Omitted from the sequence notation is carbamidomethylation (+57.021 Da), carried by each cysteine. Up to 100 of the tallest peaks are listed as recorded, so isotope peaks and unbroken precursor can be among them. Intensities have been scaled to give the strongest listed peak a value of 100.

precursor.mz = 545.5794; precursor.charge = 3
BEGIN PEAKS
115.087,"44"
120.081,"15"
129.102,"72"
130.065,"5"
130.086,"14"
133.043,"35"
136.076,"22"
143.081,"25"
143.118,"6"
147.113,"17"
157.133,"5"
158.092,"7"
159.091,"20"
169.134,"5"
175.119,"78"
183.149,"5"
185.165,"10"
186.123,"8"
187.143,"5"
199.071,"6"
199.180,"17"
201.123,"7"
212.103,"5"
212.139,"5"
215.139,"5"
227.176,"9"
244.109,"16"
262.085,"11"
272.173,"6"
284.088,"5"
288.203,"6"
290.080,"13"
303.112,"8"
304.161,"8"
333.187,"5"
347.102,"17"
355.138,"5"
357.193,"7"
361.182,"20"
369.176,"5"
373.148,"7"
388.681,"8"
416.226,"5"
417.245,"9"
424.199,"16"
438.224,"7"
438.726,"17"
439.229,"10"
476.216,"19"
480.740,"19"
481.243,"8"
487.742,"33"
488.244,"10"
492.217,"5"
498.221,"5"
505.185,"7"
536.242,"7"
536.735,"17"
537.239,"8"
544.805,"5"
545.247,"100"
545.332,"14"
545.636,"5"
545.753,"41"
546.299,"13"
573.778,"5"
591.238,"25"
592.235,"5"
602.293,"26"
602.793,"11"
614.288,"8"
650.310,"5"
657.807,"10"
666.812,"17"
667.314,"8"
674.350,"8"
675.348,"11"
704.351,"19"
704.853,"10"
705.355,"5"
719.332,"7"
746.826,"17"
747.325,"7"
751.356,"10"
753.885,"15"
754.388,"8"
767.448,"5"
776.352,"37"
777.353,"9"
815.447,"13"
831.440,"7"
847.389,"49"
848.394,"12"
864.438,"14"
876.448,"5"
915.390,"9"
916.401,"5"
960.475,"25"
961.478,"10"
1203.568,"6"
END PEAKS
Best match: AACEGWLAGKDDADR (prob. 0.99)
Modified residues: only the fixed ones
Chemical formula: C67H103N21O25S
Calculated mass: 1633.7155 Da
Matched intensity: 46%
Protein match: Pyruvate:ferredoxin oxidoreductase (Moth_0064, Q2RMD6)
Location: 905-919
Taxon: Moorella thermoacetica
Observed mass: 1633.716 Da
Order not fixed by the main ion series: A13-D14
Peaks accounted for:
y1	175.119
y3	361.182
y5	591.238
y6	719.332
y7	776.352
y7^2	388.681
y8	847.389
y8^2	424.199
y9	960.475
y9^2	480.740
y10^2	573.778
y11	1203.568
y11^2	602.293
y12^2	666.812
y13^2	746.826
y13^3	498.221
b2	143.081
b3	303.112
y1-NH3	158.092
y12-H2O^2	657.807
a2	115.087
int. GK	186.123
int. GW	244.109
int. CE-CO	262.085
int. CE	290.080
int. CEG	347.102
int. EGW-H2O	355.138
int. GWL	357.193
int. EGW	373.148
immonium C(cam)	133.043
immonium W	159.091
y9^2 iso1	481.243
y11^2 iso1	602.793
y12^2 iso1	667.314
y13^2 iso1	747.325
y7 iso1	777.353
y8 iso1	848.394
y9 iso1	961.478

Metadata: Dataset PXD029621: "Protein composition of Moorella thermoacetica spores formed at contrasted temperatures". The specimen is from Moorella thermoacetica ATCC 39073. Spores lysed by bead beating, proteins given a short SDS-PAGE migration and in-gel trypsin digestion; nanoLC C18 75-min gradient on a Q Exactive Plus, data-dependent HCD, label-free spectral counting. Sample conditions: strain: ATCC 39073; material: spores; treatment: sporulation at 55 °C; medium: meat liver agar; extract: total spore protein extract. Protease: trypsin. Mass spectrometer: Exactive Plus. Fragmentation method: HCD.